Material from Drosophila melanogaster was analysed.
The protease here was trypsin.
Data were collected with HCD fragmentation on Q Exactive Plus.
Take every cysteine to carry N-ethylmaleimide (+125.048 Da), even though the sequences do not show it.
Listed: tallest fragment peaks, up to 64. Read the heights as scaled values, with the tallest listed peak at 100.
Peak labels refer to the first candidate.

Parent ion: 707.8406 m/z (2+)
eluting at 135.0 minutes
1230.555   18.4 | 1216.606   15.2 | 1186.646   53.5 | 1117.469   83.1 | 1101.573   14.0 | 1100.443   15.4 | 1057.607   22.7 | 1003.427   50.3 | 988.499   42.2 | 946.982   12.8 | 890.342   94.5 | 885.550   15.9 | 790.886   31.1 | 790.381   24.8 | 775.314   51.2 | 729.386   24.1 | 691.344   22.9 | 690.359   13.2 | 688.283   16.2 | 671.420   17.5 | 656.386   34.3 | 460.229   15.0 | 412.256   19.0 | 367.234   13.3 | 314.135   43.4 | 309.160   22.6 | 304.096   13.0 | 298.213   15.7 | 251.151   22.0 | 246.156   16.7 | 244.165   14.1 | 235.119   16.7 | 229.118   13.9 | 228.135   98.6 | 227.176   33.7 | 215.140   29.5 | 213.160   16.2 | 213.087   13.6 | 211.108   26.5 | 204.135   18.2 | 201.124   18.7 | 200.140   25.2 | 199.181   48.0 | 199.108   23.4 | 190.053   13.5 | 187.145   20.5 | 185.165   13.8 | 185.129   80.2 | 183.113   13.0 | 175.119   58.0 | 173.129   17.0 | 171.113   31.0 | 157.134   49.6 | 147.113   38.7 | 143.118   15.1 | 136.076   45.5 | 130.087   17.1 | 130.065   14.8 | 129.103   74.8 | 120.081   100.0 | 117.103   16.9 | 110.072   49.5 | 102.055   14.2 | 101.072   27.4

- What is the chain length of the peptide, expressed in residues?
  A total of 13 residues.

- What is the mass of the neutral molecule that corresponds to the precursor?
  1413.667 Da. Working: subtract the proton mass 1.00728 from the m/z, then multiply by 2.

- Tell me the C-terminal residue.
  Arginine (R)

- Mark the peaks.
  y1+ +R: 175.119
y5+: 460.229
y6+ +C: 688.283
y7+ +S: 775.314
y8+ +D: 890.342
y9+ +L: 1003.427
y10+ +N: 1117.469
y11+ +I: 1230.555
b2+ +AL: 185.129
b3+ +I: 298.213
b4+ +N: 412.256
y10-NH3+: 1100.443
a2+: 157.134

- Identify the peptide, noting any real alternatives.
  ALINLDSCGNGGR
How sure: 0.99

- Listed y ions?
  y1, y5, y6, y7, y8, y9, y10 and y11.

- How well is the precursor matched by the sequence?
  The calculated value is m/z 707.8408, and the resulting error is -0.3 ppm.

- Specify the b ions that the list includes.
  b2, b3 and b4.

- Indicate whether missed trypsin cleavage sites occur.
  No, none.